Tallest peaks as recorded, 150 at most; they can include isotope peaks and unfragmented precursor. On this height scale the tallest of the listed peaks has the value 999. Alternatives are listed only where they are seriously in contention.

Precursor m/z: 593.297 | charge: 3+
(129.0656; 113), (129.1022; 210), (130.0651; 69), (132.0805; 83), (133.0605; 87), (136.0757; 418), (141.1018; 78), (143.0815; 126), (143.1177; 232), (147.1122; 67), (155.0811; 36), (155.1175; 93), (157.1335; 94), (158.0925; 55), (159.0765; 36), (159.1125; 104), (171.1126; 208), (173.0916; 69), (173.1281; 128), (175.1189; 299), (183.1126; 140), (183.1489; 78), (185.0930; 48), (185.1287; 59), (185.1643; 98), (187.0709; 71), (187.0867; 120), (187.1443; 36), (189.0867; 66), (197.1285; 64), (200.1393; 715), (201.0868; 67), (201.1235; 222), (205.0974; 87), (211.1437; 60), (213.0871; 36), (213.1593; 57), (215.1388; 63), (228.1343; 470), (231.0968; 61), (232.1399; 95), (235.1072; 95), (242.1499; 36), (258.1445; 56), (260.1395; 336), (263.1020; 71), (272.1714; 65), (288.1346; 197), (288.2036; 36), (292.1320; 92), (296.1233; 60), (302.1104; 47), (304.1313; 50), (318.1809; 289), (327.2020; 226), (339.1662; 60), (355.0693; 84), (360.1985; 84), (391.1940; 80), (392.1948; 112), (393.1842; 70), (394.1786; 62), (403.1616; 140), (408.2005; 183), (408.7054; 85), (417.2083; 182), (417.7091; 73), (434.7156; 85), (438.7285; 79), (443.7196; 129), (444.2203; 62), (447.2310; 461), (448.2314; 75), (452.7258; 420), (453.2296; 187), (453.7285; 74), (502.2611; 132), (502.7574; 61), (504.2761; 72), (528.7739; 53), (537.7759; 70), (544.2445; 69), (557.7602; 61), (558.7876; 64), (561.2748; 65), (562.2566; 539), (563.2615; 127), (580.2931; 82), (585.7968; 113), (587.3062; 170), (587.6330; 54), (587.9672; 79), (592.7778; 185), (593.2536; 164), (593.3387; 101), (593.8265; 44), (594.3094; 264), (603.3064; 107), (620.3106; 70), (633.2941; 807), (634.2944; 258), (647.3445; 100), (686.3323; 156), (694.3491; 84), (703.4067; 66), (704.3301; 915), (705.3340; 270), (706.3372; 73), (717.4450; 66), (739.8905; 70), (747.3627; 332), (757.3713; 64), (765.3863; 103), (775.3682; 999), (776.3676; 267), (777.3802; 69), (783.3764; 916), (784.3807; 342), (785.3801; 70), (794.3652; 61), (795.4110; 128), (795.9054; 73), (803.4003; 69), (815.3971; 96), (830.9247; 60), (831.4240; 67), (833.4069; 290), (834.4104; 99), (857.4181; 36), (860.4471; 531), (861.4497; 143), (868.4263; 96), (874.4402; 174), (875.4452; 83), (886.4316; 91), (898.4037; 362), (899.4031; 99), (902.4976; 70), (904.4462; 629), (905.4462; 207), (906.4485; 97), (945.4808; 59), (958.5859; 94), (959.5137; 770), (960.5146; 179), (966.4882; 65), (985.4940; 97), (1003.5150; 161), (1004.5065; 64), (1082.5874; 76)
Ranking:
#1 M(diox)KTPLTEAVAAADSQGR, 0.85
Modified residues: dioxidation on M1
Calculated monoisotopic mass: 1776.8676 Da
Explained intensity: 41%
Order taken from the database: M1-K2, P4-E7
What each peak is:
- y1-NH3, 158.09
- y1, 175.12
- y2, 232.14
- internal AVA, 242.15
- b2, 292.13
- internal KTP, 327.20
- y3, 360.20
- b3, 393.18
- b7-H2O++, 408.20
- b7-H2O++ isotope, 408.71
- b7++, 417.21
- b7++ isotope, 417.71
- b8-H2O++, 443.72
- b8-H2O++ isotope, 444.22
- y4, 447.23
- y4 isotope, 448.23
- b8++, 452.73
- b8++ isotope, 453.23
- b8++ 2nd isotope, 453.73
- b9++, 502.26
- b10-H2O++, 528.77
- b10++, 537.78
- y5-H2O, 544.24
- y5, 562.26
- y5 isotope, 563.26
- y6, 633.29
- y6 isotope, 634.29
- y7, 704.33
- y7 isotope, 705.33
- y7 2nd isotope, 706.34
- y8, 775.37
- y8 isotope, 776.37
- b7-H2O, 815.40
- b7, 833.41
- b7 isotope, 834.41
- y9-NH3, 857.42
- y9, 874.44
- y9 isotope, 875.45
- b8-H2O, 886.43
- b8, 904.45
- b8 isotope, 905.45
- b8 2nd isotope, 906.45
- y10, 945.48
- b9-H2O, 985.49
- b9, 1003.52

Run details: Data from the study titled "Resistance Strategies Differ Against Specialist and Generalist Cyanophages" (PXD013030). Sample conditions: organism: Synechococcus; treatment: uninfected. The digestion used trypsin. For these measurements the instrument was Q Exactive and fragmentation was done by HCD.